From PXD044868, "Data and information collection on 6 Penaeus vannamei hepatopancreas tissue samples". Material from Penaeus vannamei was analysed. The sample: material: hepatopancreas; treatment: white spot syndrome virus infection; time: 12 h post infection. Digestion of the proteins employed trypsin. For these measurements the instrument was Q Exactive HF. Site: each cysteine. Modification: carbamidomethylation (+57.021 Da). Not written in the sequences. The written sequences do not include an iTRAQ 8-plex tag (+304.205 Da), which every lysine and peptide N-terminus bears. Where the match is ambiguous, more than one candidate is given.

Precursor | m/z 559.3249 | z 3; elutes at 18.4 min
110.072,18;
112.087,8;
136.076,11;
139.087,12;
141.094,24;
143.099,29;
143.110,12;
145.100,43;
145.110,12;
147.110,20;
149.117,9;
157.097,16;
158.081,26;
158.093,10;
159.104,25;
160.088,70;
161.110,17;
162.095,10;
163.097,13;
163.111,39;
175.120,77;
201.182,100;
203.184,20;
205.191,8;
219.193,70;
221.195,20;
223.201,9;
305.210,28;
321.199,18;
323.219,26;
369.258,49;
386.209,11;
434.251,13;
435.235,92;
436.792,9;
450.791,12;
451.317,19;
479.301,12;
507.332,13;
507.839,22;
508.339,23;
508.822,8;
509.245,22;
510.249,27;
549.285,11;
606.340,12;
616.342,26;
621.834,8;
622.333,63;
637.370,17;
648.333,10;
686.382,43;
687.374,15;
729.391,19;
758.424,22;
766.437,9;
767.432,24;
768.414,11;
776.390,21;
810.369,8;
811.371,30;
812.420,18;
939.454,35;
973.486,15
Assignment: KYGASGTVER [99%]
Modified residues: only the fixed ones; Elemental formula: C59[13C]14H122N20[15N]2O22; Monoisotopic mass: 1674.9514 Da; Matched intensity: 19%; Cleavages seen: 6 of 9; Taxon: Penaeus vannamei; Neutral mass: 1674.953 Da
Interpreted peaks:
mz,ion
112.09,imm. R-NH3
136.08,imm. Y
158.09,y1-NH3
175.12,y1
305.21,cleaved tag
369.26,b1++
386.21,y3-NH3
450.79,b2++
479.30,b3++
637.37,b7++
648.33,y6
776.39,y8
939.45,y9